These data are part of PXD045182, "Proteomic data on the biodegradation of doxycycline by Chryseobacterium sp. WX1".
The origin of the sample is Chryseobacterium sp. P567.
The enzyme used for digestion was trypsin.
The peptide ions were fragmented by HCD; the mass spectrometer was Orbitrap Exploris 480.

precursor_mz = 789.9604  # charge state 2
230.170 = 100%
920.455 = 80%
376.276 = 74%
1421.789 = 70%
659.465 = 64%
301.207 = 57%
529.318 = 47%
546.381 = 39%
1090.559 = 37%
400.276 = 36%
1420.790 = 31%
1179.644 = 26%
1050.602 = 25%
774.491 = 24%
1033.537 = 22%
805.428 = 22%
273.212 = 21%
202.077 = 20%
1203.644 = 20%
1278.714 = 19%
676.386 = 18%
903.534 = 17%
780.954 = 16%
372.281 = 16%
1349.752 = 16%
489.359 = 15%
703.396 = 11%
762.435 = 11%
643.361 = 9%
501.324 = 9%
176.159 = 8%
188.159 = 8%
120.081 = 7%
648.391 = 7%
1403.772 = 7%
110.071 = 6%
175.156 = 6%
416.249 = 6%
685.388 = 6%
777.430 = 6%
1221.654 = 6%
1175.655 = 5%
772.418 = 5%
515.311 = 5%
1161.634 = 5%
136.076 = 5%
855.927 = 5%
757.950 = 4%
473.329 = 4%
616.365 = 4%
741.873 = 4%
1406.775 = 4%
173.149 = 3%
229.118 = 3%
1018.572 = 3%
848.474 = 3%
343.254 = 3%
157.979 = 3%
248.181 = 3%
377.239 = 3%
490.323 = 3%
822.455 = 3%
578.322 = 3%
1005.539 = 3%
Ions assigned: y1 at 376.276, y2 at 489.359, y3 at 546.381, y4 at 659.465, y5 at 774.491, y6 at 903.534, y7 at 1050.602, y8 at 1179.644, y9 at 1278.714, b1 at 301.207, b2 at 400.276, b3 at 529.318, b4 at 676.386, b5 at 805.428, b6 at 920.455, b7 at 1033.537, b8 at 1090.559, b9 at 1203.644, y8-H2O at 1161.634, a1 at 273.212, a2 at 372.281, a3 at 501.324, a4 at 648.391, a5 at 777.430, a7 at 1005.539, a9 at 1175.655, p-H2O++ at 780.954, VE internal at 229.118, imm(F) at 120.081, cleaved tag at 230.170
Assignment: [+229.1629]-AVEFEDLGIK[+229.1629], 0.99
Modified residues: a TMT 6/10/11-plex tag on the N-terminus and a TMT 6/10/11-plex tag on K10
Molecular formula: C67[13C]8H121N13[15N]2O21
Monoisotopic mass: 1577.9071 Da
Precursor mass error: -0.5 ppm
Matched intensity: 74%
Protein match: Octanoyltransferase (lipB, A0A411DLQ5)
Measured neutral mass: 1577.906 Da
Residues whose order the peaks leave open: none